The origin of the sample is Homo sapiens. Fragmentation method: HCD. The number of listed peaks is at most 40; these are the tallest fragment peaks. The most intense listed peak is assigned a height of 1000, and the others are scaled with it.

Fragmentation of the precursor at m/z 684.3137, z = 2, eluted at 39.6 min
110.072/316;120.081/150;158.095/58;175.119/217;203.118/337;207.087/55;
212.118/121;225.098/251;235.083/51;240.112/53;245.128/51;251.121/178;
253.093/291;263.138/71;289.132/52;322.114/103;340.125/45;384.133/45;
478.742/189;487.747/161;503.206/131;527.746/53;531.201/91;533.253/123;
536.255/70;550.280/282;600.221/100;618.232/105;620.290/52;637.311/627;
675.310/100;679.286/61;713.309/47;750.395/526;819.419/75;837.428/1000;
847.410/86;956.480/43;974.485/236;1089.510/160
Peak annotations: 837.428 = y7 | 637.311 = y5 | 750.395 = y6 | 110.072 = H immonium | 253.093 = int DH | 550.280 = y4 | 225.098 = int HS | 974.485 = y8 | 175.119 = y1 | 478.742 = y8-H2O++ | 251.121 = a2 | 487.747 = y8++ | 1089.510 = y9 | 120.081 = F immonium | 503.206 = a4 | 533.253 = y4-NH3 | 618.232 = b5 | 322.114 = int DHS-H2O | 675.310 = p-H2O++ | 600.221 = b5-H2O | 531.201 = b4 | 819.419 = y7-H2O | 536.255 = y9-H2O++ | 158.095 = y1-NH3 | 207.087 = int HS-H2O | 620.290 = y5-NH3 | 289.132 = y2-NH3 | 245.128 = int PF | 713.309 = b6-H2O | 340.125 = int DHS | 384.133 = int MDH | 956.480 = y8-H2O
What it could be:
  FMDHSISPFMR: 0.99
Mass error: -2.5 ppm
Explained intensity: 88%
Neutral mass: 1366.613 Da
Residues the ladder does not order: F1-M2, P8-M10